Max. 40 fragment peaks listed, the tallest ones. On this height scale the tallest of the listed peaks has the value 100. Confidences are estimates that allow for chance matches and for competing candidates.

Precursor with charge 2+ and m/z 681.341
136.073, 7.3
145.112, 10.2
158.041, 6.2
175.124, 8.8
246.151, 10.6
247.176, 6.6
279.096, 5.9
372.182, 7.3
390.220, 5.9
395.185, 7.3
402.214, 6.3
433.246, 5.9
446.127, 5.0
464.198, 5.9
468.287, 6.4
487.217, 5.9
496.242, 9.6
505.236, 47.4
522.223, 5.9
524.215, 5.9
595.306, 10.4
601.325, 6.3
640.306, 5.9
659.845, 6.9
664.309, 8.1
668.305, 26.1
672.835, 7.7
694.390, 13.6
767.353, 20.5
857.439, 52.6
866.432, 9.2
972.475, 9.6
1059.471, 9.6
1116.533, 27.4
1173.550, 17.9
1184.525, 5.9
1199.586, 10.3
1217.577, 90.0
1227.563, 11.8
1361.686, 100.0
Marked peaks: {"y4": 496.24, "y6 +VV": 694.39, "y7 +Y": 857.44, "y8 +D": 972.48, "y10 +GS": 1116.53, "b4": 505.24, "b5 +Y": 668.31, "b7 +VV": 866.43, "a5": 640.31, "precursor-NH3^2": 672.84, "precursor": 1361.69, "immonium Y": 136.07}
Proposed peptide: [iTRAQ4plex]-TGSDYVVTGYR (99%)
Chemical formula: C57[13C]3H92N15[15N]O20
Calculated monoisotopic mass: 1360.6745 Da
Backbone bonds with an ion: 5 of 10
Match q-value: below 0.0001
Source protein: Pyruvate dehydrogenase E1 component subunit alpha (pdhA, A0A179BPG4)

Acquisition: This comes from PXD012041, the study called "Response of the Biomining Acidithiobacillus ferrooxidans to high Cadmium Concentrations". The sample was sourced from Acidithiobacillus ferrooxidans ATCC 53993. Conditions of this sample: strain: ATCC 53993; material: cells; itraq mix: control (114), adapted to 100 mM CdSO4 (115), 60 min shock in 75 mM CdSO4 (116). Digestion protease: trypsin. The instrument in this experiment was TripleTOF 5600.